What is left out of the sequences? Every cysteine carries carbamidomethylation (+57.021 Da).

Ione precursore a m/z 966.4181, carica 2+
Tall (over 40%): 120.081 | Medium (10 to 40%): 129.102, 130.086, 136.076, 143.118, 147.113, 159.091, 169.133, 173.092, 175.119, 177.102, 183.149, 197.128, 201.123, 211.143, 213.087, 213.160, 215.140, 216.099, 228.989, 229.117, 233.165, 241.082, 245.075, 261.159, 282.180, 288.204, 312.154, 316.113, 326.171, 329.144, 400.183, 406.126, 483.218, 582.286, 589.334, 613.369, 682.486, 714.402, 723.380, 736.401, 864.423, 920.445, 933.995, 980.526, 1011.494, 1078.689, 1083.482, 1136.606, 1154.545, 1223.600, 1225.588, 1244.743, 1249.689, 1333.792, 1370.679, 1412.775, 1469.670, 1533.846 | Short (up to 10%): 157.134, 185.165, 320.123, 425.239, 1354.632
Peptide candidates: {"EEGFDEAAEW(diox)FETLAR": "85%"}
PTMs: dioxidation on W10; Formula: C85H118N20O32; Mass error: -0.2 ppm; Intensity explained: 25%; Bonds covered: 8 of 15; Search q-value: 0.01
Peak assignments: F immonium 120.081; W immonium 159.091; y1 175.119; b2-H2O 241.082; b3 316.113; int(GFD) 320.123; y5 589.334; y6 736.401; y9 1154.545; y10 1225.588; y11 1354.632; y12 1469.670

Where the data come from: Sample details: organism: Metallosphaera javensis; material: whole cells; treatment: none (host monoculture). Proteins were proteolysed with trypsin. Fragmentation: HCD; instrument: Orbitrap Exploris 480.